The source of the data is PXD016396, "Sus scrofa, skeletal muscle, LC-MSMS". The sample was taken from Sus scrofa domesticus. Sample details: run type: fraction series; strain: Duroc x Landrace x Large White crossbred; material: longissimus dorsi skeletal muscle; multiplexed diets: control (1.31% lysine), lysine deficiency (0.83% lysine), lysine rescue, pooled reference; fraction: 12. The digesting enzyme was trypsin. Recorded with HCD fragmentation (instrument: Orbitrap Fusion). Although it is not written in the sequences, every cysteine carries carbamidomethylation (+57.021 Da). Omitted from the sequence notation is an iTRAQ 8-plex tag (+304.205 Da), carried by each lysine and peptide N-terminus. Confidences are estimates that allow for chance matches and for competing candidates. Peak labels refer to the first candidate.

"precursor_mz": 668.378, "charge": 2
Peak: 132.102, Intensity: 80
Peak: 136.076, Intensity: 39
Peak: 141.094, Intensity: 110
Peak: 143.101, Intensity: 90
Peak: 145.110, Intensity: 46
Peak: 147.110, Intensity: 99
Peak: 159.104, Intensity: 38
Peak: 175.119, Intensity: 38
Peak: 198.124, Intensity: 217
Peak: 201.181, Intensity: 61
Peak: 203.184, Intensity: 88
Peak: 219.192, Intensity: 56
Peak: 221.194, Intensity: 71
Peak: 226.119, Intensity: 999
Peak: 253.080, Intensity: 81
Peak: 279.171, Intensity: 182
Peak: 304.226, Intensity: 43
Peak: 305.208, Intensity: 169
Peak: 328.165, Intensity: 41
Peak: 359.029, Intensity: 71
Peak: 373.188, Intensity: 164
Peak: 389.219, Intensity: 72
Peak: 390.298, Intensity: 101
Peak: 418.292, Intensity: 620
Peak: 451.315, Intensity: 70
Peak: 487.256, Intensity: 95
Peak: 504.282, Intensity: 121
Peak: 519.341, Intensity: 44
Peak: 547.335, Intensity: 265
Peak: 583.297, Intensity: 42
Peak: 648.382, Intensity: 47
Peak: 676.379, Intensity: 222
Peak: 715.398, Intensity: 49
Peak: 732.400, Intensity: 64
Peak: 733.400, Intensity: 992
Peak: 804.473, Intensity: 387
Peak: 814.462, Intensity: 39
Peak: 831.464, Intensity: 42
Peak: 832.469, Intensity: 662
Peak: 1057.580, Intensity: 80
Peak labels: [(132.10, "y1"), (279.17, "y2"), (504.28, "y4"), (418.29, "b1"), (547.34, "b2"), (676.38, "b3"), (733.40, "b4"), (832.47, "b5"), (1057.58, "b7"), (389.22, "y3-18"), (487.26, "y4-17"), (715.40, "b4-18"), (814.46, "b5-18"), (390.30, "a1"), (519.34, "a2"), (648.38, "a3"), (804.47, "a5"), (198.12, "int(PQ-28)"), (226.12, "int(PQ)"), (373.19, "int(PQF)")]
First choice: IEEGVPQFL
Match confidence: 0.99
Modified residues: only the fixed ones | Theoretical neutral mass: 1334.7389 Da | Matched intensity: 80% | Cleavages seen: 7 of 8 | Specificity: one end was not made by the enzyme | Residues whose order the peaks leave open: P6-Q7